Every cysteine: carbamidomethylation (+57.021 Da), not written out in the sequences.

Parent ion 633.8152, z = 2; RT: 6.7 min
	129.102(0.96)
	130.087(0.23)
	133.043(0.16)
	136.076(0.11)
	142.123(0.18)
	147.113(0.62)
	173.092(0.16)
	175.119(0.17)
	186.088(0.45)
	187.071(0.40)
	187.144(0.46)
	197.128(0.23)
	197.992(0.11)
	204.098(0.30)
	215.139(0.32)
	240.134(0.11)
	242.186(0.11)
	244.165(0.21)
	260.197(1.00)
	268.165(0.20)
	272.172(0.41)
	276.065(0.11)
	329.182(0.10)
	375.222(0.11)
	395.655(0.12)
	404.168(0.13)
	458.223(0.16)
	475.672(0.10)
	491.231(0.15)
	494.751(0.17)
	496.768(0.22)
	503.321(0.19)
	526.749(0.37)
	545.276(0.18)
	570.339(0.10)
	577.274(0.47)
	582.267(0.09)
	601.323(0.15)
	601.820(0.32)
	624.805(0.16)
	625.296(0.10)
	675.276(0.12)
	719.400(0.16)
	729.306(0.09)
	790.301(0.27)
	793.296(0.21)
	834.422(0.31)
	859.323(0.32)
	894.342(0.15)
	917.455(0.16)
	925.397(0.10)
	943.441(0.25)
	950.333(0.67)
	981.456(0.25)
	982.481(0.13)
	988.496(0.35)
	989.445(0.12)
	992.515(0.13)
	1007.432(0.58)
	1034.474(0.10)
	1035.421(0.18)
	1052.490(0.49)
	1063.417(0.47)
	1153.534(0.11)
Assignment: ITAM[Oxidation]DTDKDIK (99%)
Modified residues: oxidation on M4 | Molecular formula: C52H91N13O21S | Theoretical neutral mass: 1265.6173 Da | Explained intensity: 58% | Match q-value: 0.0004 | Source protein: Ran-binding protein 3 (RANBP3, A0A2B4SNQ5) | Organism: Stylophora pistillata | Observed mass: 1265.616 Da | Order not fixed by the main ion series: T6-D7
Marked peaks:
ion	m/z
y1-H2O	129.102
y1-NH3	130.087
y1	147.113
internal-TA	173.092
a2	187.144
b2-H2O	197.128
b2	215.139
y2-H2O	242.186
y2	260.197
b3-H2O	268.165
y3	375.222
y8++	491.231
y9-CH4SO++	494.751
y4	503.321
y9++	526.749
y10-CH4SO++	545.276
y10++	577.274
y5-NH3	601.323
prec-CH4SO++	601.820
prec-H2O++	624.805
prec-NH3++	625.296
y6	719.400
y7	834.422
y8-CH4SO	917.455
b9-CH4SO	943.441
y8	981.456
y9-CH4SO	988.496
b9	1007.432
y9-H2O	1034.474
y9	1052.490
y10	1153.534

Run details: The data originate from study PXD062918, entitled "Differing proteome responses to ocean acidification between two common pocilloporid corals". Sample source (organism): Stylophora pistillata. Sample conditions: material: whole body tissue; treatment: seawater pCO2 ~480 ppm (control); time: 62 days; medium: seawater at 28 C; method: Q Exactive HF, label-free. Proteolysis: trypsin. Fragmented using HCD.